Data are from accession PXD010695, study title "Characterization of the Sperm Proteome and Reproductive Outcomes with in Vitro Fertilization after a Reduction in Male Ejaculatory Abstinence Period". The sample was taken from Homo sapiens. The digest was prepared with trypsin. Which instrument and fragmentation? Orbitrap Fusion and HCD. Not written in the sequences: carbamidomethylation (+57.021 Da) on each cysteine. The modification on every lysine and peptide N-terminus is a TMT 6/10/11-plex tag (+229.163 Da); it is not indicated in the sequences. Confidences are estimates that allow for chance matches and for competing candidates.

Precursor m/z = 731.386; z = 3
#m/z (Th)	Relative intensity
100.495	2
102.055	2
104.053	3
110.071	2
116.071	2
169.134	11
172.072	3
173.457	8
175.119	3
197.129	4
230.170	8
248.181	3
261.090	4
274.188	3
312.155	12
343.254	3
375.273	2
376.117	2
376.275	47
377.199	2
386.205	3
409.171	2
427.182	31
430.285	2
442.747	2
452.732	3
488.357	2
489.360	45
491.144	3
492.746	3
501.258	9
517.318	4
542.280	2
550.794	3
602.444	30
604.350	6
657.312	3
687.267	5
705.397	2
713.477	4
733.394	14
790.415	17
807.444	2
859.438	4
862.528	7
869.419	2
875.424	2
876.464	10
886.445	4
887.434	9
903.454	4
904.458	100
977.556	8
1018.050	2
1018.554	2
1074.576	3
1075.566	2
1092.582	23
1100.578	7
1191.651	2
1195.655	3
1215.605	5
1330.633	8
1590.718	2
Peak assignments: 376.275 y1 +K, 489.360 y2 +I, 602.444 y3 +L, 862.528 y5 +ME, 977.556 y6 +D, 1092.582 y7 +D, 1191.651 y8 +V, 343.254 b1 +L, 430.285 b2 +S, 517.318 b3 +S, 604.350 b4 +S, 733.394 b5 +E, 790.415 b6 +G, 904.458 b7 +N, 1100.578 b9 +PV, 1215.605 b10 +D, 1330.633 b11 +D, 1590.718 b13 +ME, 713.477 y4-H2O, 1074.576 y7-H2O, 886.445 b7-H2O, 887.434 b7-NH3, 705.397 a5, 876.464 a7, 169.134 internal PV-CO, 172.072 internal GN, 197.129 internal PV, 261.090 internal ME, 312.155 internal PVD, 376.117 internal DME, 427.182 internal PVDD, 491.144 internal DDME, 687.267 internal PVDDME, 102.055 immonium E, 104.053 immonium M, 230.170 tag ion
Putative IDs: {"LSSSEGNPVDDMELIK": 0.99}
Chemical formula: C88[13C]8H160N20[15N]2O33S
Monoisotopic mass: 2191.1448 Da
Order taken from the database: M12-E13